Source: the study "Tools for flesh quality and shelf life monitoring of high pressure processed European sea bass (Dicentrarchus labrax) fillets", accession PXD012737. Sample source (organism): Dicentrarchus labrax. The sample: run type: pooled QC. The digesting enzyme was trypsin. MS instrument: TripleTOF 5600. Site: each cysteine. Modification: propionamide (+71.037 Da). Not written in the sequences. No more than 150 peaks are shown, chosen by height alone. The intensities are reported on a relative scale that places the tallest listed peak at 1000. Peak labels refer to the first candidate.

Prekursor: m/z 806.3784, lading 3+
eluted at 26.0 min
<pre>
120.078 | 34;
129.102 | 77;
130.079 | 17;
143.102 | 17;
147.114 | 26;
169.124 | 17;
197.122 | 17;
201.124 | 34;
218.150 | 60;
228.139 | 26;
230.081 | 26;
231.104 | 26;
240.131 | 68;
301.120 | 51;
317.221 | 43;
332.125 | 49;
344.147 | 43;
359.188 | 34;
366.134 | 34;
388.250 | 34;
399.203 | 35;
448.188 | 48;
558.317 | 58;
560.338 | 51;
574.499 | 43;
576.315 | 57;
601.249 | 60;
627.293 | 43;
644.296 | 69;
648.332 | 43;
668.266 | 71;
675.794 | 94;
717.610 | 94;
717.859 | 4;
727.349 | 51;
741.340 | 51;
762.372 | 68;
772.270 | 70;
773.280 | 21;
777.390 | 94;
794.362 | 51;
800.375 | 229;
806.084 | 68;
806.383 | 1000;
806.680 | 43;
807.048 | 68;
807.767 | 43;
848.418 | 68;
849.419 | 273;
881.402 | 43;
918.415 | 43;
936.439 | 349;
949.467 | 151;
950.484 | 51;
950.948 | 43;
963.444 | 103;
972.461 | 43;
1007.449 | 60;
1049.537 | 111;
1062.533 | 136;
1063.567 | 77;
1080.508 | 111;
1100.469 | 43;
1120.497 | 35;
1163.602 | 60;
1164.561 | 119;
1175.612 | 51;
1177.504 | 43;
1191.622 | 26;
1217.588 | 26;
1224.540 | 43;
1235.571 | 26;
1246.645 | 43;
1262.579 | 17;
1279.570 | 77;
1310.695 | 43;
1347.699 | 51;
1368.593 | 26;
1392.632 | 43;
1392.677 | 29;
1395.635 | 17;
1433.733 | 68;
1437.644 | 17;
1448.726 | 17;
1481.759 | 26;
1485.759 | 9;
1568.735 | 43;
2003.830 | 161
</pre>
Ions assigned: 147.114 y1 +K | 218.150 y2 +A | 317.221 y3 +V | 388.250 y4 +A | 648.332 y6 +ME | 762.372 y7 +N | 849.419 y8 +S | 936.439 y9 +S | 1049.537 y10 +L | 1164.561 y11 +D | 1279.570 y12 +D | 1392.677 y13 +I | 972.461 y17^2 | 1080.508 y19^2 +SE | 627.293 b10^2 | 1368.593 b11 +D | 741.340 b12^2 +L | 1568.735 b13 +S | 129.102 y1-H2O | 201.124 y2-NH3 | 1262.579 y12-NH3 | 963.444 y17-H2O^2 | 240.131 b2-H2O | 1007.449 b8-H2O | 1235.571 b10-H2O | 675.794 b11-H2O^2 | 800.375 prec-H2O^3 | 806.383 prec^3 | 344.147 IDD internal
Candidates, best first:
- EKSEYKMEIDDLSSNMEAVAK (99%)
PTMs: none
Error: -0.2 ppm
Share of listed intensity explained: 53%
Bond coverage: 14 of 20
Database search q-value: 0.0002
Order not shown by the fragments: E1-K2, S3-E4, Y5-E8, M16-E17